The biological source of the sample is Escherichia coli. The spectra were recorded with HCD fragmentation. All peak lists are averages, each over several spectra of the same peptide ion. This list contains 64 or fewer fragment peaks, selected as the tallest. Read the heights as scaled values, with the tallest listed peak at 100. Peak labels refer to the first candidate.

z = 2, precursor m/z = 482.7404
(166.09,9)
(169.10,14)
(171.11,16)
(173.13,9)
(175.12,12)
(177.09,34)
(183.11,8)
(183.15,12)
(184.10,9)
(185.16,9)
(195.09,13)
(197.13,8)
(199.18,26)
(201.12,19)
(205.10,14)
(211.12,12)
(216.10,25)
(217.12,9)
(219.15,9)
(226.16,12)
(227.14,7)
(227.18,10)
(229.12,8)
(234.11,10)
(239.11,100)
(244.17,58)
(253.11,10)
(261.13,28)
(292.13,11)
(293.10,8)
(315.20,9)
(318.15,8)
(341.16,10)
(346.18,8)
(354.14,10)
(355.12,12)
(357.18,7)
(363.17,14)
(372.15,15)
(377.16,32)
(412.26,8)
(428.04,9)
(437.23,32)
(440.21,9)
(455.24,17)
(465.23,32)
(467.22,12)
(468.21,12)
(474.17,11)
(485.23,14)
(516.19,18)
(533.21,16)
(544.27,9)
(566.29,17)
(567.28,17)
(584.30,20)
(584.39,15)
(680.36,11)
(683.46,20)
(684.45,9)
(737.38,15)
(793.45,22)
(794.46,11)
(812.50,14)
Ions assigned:
* 177.09 = y2
* 234.11 = y3
* 372.15 = b4
* 485.23 = b5
* 584.30 = b6
* 216.10 = y3-H2O
* 363.17 = y4-H2O
* 239.11 = b3-H2O
* 354.14 = b4-H2O
* 355.12 = b4-NH3
* 467.22 = b5-H2O
* 468.21 = b5-NH3
* 566.29 = b6-H2O
* 567.28 = b6-NH3
* 292.13 = int(FGS)
* 357.18 = int(GADI)
Shortlist:
#1 QGADIVFGSA (almost certain, 99%)
PTMs: none
Chemical formula: C42H65N11O15
Calculated mass: 963.4662 Da
Explained intensity: 32%
Protein: Glycine dehydrogenase (decarboxylating) (gcvP, P33195)
Residues: 261-270
Species: Escherichia coli
Order not shown by the fragments: Q1-D4, S9-A10